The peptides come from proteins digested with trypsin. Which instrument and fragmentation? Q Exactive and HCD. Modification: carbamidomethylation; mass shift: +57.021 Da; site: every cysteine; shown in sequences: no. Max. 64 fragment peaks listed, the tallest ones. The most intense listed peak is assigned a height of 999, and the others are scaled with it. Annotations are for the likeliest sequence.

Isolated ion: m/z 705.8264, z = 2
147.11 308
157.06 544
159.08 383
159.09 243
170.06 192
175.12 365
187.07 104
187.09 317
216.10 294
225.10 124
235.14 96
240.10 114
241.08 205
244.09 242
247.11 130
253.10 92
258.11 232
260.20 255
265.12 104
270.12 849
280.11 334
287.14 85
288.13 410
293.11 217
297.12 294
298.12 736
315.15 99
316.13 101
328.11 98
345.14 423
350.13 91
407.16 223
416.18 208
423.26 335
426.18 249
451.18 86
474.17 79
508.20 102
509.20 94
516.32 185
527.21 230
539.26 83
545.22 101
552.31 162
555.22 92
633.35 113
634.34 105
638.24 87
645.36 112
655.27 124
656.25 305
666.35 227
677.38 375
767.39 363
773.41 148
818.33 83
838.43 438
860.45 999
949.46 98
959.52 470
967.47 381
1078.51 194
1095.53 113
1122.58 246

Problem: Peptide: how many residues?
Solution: It has 11 residues.

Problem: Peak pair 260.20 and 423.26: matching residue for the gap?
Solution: The residue matching the gap of 163.06 is tyrosine (Y), residue mass 163.06.

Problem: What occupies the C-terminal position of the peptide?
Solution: K = lysine.

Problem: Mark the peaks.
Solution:
147.11,y1
159.09,W immonium
260.20,y2
287.14,int. ATN
288.13,a2
298.12,b2-H2O
316.13,b2
345.14,int. TNE
407.16,int. NEY
416.18,int. EATN
423.26,y3
426.18,b3-H2O
508.20,int. TNEY
539.26,y9-H2O 2+
552.31,y4
555.22,b4-H2O
666.35,y5
767.39,y6
838.43,y7
949.46,y8-H2O
967.47,y8
1078.51,y9-NH3
1095.53,y9

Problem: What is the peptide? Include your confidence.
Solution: {"EWQEATNEYLK": "very likely"}
Probable second peptide in the scan: TGEYVSQELIDR, 2+, precursor 705.35. Ions: b2 159.08, y1 175.12, b4 451.18, y4 516.32, y5 645.36, y6 773.41, y7 860.45, y8 959.52, y9 1122.58